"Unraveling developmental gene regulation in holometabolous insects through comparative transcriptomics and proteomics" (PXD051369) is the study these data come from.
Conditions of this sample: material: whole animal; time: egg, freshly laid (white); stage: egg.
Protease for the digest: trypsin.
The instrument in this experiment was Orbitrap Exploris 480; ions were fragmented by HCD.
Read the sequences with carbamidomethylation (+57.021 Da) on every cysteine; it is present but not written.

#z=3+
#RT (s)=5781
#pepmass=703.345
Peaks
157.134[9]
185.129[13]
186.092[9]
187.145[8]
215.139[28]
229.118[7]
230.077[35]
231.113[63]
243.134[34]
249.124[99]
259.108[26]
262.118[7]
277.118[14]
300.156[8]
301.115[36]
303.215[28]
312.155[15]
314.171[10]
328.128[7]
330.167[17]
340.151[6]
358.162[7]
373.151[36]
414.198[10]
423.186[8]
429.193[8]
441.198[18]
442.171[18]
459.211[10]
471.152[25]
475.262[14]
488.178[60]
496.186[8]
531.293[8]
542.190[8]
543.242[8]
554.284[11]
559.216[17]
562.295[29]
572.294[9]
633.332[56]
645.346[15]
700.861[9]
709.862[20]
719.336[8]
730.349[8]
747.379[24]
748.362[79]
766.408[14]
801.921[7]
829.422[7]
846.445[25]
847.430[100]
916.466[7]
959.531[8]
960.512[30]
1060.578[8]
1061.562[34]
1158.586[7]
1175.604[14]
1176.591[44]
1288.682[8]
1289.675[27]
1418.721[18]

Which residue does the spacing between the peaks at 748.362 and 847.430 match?
Spacing 99.068 -> valine (V), residue mass 99.068.

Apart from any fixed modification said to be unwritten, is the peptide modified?
Yes. The peptide carries the following: deamidation on N13.

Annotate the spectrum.
847.430 y(8)
249.124 a(2)
748.362 y(7)
488.178 b(4)-18
633.332 y(6)
1176.591 y(11)
373.151 b(3)-18
301.115 int(NDA)
230.077 int(ND)
243.134 int(LE)
1061.562 y(10)
960.512 y(9)
562.295 y(5)
303.215 y(2)
215.139 int(TI)
1289.675 y(12)
259.108 b(2)-18
709.862 y(13)^2
1418.721 y(13)
330.167 int(LDT)
559.216 b(5)-18
645.346 y(12)^2
312.155 int(LDT-18)
475.262 y(4)
766.408 y(14)^2
277.118 b(2)
185.129 int(AL)
459.211 int(ELDT)
314.171 int(ALE)
414.198 int(NDAL)
700.861 y(13)-18^2
157.134 int(AL-28)
730.349 y(7)-18
187.145 int(TI-28)
300.156 int(DAL)
531.293 y(10)^2
916.466 y(17)^2
829.422 y(8)-18
229.118 int(LD)
1158.586 y(11)-18
801.921 y(15)^2
262.118 int(FN)
358.162 int(ELD)
340.151 int(ELD-18)

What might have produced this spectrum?
EFNDALELDTIVN[Deamidated]ASGDRK
Reliability: 98%